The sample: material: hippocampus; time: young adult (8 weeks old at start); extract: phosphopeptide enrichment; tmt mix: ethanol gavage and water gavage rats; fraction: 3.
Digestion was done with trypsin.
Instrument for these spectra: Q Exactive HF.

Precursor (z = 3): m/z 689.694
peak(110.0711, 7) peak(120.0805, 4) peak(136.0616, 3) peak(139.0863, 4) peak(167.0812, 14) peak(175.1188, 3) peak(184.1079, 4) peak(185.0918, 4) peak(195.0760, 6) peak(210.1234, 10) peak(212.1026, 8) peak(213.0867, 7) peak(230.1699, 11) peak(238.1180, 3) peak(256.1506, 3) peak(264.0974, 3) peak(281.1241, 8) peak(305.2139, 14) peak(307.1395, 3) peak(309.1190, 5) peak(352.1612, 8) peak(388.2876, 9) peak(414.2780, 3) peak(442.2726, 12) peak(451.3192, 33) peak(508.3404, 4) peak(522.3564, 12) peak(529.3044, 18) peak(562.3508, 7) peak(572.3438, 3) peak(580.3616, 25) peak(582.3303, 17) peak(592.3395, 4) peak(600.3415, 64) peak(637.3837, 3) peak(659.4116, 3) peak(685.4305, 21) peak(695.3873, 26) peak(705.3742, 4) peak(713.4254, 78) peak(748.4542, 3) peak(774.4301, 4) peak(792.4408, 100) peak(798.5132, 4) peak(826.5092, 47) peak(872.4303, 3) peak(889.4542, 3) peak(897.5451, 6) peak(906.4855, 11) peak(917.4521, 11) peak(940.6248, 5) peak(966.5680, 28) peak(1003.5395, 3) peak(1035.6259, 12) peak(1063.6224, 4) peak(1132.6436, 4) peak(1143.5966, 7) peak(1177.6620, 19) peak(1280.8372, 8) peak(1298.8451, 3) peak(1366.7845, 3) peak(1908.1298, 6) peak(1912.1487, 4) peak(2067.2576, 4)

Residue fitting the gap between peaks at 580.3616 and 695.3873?
A residue mass of 115.0269, that of aspartate (D), matches the observed gap of 115.0257.

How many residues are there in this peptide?
Its length is 13 residues.

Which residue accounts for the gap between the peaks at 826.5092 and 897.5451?
Measured gap 71.0359 versus residue mass 71.0371: a match to alanine (A).

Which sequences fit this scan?
(tmtpro)-HSAILAS(ph)PNPDEK(tmtpro) (prob. 0.90)

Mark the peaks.
110.0711	immonium H
184.1079	internal PN-28
185.0918	internal PD-28
212.1026	internal PN
213.0867	internal PD
256.1506	b2-18(2+)
305.2139	tag ion
414.2780	a1
442.2726	b1
451.3192	y1
529.3044	b2
562.3508	y2-18
572.3438	a3
580.3616	y2
582.3303	b3-18
600.3415	b3
685.4305	a4
695.3873	y3
713.4254	b4
774.4301	y4-18
792.4408	y4
798.5132	a5
826.5092	b5
889.4542	y5-17
897.5451	b6
906.4855	y5
966.5680	b7-98
1003.5395	y6
1063.6224	b8-98
1143.5966	b8-18
1177.6620	b9-98

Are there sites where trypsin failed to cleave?
There are none.

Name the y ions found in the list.
y1, y2, y3, y4, y5 and y6.

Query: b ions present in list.
b1, b2, b3, b4, b5 and b6.

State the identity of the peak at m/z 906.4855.
The peak at m/z 906.4855 is the ion y5, which here means the last 5 residues (NPDEK), charge 1+.